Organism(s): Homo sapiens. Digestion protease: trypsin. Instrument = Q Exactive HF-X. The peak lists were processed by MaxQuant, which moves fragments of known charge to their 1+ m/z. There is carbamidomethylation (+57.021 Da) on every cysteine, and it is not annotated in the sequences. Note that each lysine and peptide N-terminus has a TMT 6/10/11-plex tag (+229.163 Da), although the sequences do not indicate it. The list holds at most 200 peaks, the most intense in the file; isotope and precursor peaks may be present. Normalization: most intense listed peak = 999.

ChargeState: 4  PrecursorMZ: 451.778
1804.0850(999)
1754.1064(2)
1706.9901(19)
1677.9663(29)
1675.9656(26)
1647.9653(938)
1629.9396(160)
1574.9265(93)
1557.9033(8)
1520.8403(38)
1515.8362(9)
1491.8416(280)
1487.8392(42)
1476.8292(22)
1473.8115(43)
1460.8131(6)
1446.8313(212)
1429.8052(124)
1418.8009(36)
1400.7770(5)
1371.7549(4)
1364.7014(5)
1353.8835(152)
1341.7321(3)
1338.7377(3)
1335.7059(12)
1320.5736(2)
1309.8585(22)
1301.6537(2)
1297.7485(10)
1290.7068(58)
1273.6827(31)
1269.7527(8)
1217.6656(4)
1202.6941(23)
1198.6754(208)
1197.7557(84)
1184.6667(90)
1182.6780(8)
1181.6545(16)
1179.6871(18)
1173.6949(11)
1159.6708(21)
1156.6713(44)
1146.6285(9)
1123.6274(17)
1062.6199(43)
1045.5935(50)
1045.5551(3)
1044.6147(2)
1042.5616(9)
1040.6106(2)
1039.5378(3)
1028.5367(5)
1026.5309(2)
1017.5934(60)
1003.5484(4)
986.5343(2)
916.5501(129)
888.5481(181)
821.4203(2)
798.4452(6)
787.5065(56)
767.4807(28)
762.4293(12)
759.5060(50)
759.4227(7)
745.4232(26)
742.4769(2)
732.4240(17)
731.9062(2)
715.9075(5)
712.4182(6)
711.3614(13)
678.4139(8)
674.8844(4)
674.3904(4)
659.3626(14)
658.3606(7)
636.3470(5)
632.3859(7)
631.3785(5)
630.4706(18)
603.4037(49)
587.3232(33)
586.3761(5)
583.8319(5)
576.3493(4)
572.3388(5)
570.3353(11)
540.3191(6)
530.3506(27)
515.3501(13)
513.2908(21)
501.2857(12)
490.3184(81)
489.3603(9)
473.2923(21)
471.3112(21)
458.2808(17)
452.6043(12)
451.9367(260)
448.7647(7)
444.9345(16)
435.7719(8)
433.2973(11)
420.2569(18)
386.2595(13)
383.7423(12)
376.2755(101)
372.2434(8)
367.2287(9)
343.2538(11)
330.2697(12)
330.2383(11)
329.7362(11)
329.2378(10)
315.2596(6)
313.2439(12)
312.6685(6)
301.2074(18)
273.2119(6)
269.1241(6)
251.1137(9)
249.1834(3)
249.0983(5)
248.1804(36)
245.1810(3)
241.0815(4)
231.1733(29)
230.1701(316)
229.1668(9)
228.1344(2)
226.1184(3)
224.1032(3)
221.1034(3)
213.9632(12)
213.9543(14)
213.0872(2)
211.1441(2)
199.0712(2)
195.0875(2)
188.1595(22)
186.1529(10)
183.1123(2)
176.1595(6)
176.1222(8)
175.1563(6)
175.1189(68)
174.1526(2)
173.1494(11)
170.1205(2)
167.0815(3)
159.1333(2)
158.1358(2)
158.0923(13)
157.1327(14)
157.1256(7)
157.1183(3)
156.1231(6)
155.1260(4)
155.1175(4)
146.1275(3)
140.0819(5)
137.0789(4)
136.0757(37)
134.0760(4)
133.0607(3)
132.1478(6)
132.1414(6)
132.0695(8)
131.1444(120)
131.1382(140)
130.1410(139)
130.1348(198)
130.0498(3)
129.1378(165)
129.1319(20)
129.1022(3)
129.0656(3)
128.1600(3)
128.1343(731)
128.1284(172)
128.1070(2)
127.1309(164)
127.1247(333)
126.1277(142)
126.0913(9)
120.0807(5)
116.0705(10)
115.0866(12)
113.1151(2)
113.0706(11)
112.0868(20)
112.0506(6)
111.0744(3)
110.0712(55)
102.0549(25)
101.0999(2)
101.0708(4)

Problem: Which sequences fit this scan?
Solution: AKEEERLNK [firm, 99%]

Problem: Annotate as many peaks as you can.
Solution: precursor+ = 1804.0850 | reporter = 128.1343 | reporter = 127.1247 | intact tag = 230.1701 | reporter = 130.1348 | y5+ = 888.5481 | reporter = 128.1284 | reporter = 129.1378 | reporter = 127.1309 | reporter = 126.1277 | reporter = 131.1382 | reporter = 130.1410 | b4+ = 916.5501 | reporter = 131.1444 | y1+ = 376.2755 | b6-NH3+ = 1184.6667 | y2+ = 490.3184 | y6+ = 1017.5934 | b3+ = 787.5065 | b5+ = 1045.5935 | y4+ = 759.5060 | y3+ = 603.4037 | intact tag isotope = 231.1733 | E immonium = 102.0549 | y2-NH3+ = 473.2923 | reporter = 129.1319 | R-NH3 immonium = 112.0868 | a2+ = 630.4706 | b1+ = 301.2074 | b2++ = 329.7362 | b7-NH3+ = 1297.7485 | y7+ = 1146.6285 | y5-H2O++ = 435.7719 | reporter isotope = 132.1414 | reporter isotope = 132.1478 | a1+ = 273.2119 | y3-NH3+ = 586.3761 | y4-NH3+ = 742.4769

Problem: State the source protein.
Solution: Very-long-chain (3R)-3-hydroxyacyl-CoA dehydratase 3 (HACD3, Q9P035), residues 122 to 130.

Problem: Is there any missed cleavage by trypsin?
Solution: No cut occurred after K2 and R6, so the count is 2.